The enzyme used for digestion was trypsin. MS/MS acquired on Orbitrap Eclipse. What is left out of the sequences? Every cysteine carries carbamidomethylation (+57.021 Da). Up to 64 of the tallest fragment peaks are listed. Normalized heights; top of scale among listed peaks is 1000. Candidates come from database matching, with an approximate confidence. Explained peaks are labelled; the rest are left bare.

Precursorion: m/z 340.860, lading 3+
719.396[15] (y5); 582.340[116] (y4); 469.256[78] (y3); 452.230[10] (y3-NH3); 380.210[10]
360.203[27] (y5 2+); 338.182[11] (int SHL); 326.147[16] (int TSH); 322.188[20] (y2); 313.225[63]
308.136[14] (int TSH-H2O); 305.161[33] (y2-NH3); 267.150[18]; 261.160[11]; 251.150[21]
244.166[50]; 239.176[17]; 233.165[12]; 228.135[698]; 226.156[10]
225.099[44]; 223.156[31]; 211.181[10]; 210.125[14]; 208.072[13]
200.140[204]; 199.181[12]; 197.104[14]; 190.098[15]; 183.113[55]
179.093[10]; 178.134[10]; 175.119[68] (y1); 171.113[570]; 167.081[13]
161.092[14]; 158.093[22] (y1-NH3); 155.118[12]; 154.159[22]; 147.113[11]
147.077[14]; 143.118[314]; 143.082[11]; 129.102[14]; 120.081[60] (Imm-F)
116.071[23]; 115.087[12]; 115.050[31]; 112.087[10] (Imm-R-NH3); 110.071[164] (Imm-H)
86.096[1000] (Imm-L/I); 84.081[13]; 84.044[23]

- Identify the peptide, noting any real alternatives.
  LTSHLFFR
Confidence: 0.99

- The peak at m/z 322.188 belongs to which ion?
  Assignment for m/z 322.188: y2, i.e. the last 2 residues (FR), charge 1+.

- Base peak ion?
  m/z 86.096: Imm-L/I, the immonium ion of leucine or isoleucine.

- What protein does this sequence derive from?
  Tetratricopeptide repeat-containing protein (TGME49_223710, A0A125YL51), residues 680 to 687.